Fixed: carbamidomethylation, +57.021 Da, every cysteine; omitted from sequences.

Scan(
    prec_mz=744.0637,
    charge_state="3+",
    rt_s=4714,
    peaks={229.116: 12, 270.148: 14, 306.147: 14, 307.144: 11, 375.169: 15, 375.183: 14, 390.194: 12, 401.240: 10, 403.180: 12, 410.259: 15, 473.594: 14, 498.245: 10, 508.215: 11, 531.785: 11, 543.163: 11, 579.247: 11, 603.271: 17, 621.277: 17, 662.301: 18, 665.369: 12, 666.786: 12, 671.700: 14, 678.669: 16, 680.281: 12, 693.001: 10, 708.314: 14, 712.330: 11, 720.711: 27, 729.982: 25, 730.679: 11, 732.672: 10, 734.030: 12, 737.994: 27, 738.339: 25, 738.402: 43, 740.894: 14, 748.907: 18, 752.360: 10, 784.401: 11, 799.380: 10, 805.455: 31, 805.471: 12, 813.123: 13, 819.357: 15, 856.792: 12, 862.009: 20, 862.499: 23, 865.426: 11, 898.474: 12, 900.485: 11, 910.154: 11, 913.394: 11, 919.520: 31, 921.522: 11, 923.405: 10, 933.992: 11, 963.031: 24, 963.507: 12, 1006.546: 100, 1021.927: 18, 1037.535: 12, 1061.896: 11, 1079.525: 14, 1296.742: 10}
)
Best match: AFSSDLISIHSLADVEVVVTK
Confidence: probable
Modified residues: none; Formula: C100H164N24O33; Error: -9.0 ppm; Intensity explained: 34%; Bonds covered: 7 of 20; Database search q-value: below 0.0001; Source protein: Lymphocyte antigen 75 (LY75, O60449); Residues: 391-411; Organism: Homo sapiens; Neutral mass: 2229.169 Da; Order not shown by the fragments: A1-F2, S8-I9, H10-K21
Identified fragments: 1296.74 = y12, 748.91 = y14 2+, 805.46 = y15 2+, 862.01 = y16 2+, 919.52 = y17 2+, 963.03 = y18 2+, 1006.55 = y19 2+, 306.15 = b3, 621.28 = b6, 375.17 = b4-H2O, 603.27 = b6-H2O, 738.40 = parent-NH3 3+, 403.18 = SSDL internal

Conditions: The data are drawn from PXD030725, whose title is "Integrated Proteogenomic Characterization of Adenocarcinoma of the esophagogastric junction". Organism of origin: Homo sapiens. Recorded for this sample: material: esophagogastric junction tissue. Cleaved with trypsin. Instrument for these spectra: autoflex.